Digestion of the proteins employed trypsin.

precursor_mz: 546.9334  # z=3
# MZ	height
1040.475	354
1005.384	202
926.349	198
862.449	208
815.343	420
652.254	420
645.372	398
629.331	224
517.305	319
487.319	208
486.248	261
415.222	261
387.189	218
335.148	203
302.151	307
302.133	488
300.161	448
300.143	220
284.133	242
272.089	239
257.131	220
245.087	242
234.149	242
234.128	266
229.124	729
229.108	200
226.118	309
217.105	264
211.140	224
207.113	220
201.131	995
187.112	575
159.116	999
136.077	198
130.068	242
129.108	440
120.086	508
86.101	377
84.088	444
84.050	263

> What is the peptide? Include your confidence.
SVDIAIPQYSSDESK (99%)

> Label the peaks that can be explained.
a2 159.12, b2 187.11, b3 302.13, int. DIA 300.16, y6 652.25, y7 815.34, y9 1040.48, b4 415.22, b5 486.25, b3-H2O 284.13, y2 234.15, y8-NH3 926.35, imm Y 136.08

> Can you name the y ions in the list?
y2, y6, y7 and y9.

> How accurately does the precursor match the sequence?
The calculated m/z is 546.9334, so the error is 0.0 ppm.

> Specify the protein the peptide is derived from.
N-methylhydantoinase A (hyuA, A0A1V3A666, Helicobacter pylori), residues 512 to 526; number of other genes with the same peptide: 9.

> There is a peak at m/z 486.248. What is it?
The ion b5 gives the peak at m/z 486.248; it corresponds to the first 5 residues (SVDIA), charge 1+.